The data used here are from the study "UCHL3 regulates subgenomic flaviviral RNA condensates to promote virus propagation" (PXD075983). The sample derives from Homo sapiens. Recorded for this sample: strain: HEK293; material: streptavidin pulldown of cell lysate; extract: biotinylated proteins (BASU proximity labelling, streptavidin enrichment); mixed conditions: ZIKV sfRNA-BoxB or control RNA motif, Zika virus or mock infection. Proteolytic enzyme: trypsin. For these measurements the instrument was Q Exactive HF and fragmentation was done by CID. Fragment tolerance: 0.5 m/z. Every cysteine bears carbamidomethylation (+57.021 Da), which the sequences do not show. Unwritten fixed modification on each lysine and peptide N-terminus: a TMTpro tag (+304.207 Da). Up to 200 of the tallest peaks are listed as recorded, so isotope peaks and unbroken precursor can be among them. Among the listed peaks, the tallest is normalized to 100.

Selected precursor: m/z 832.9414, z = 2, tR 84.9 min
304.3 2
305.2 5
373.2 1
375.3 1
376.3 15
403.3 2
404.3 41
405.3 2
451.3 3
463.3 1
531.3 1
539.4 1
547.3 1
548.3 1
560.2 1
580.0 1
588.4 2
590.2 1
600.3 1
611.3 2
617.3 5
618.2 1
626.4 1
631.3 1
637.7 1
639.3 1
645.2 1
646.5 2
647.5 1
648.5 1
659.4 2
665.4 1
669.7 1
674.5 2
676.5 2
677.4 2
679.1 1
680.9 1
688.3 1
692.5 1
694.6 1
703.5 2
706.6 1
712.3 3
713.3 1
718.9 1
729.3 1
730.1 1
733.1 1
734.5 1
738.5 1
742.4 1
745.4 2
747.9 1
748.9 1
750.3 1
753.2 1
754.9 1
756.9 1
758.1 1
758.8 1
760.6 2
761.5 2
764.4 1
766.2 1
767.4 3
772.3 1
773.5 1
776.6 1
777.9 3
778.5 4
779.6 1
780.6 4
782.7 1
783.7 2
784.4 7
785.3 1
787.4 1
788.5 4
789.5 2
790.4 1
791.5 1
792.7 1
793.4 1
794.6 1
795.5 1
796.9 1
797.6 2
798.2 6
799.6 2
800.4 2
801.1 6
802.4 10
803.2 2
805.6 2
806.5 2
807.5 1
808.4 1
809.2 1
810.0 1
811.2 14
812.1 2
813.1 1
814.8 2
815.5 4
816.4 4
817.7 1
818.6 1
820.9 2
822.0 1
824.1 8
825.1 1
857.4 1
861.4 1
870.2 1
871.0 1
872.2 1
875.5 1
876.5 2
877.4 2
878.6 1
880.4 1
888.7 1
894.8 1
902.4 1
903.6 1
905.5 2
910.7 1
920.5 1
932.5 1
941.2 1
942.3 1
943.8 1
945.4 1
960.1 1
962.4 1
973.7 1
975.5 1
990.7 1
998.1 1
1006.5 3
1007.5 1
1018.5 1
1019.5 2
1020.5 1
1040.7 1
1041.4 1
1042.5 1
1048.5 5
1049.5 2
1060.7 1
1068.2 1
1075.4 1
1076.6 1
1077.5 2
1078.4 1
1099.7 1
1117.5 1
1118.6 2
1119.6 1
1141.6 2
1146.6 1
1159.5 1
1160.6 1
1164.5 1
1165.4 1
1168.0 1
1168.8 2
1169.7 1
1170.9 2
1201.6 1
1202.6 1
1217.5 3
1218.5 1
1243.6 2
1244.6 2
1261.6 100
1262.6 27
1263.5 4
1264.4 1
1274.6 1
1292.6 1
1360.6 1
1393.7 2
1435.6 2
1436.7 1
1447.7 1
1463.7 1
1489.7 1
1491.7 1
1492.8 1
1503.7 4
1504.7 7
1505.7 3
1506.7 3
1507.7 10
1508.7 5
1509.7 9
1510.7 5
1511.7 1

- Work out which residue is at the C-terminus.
  R (arginine).

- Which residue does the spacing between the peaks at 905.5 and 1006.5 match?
  Spacing 101.0 -> threonine (T), residue mass 101.0.

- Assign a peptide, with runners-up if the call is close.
  VPSATCQPFTPR (0.99)

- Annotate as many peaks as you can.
  376.3 is a1, 404.3 is b1, 405.3 is b1 M+1, 617.3 is y5, 618.2 is y5 M+1, 659.4 is b4, 760.6 is b5, 824.1 is p-H2O++, 905.5 is y7, 1006.5 is y8, 1007.5 is y8 M+1, 1048.5 is b7, 1049.5 is b7 M+1, 1077.5 is y9, 1078.4 is y9 M+1, 1261.6 is y11, 1262.6 is y11 M+1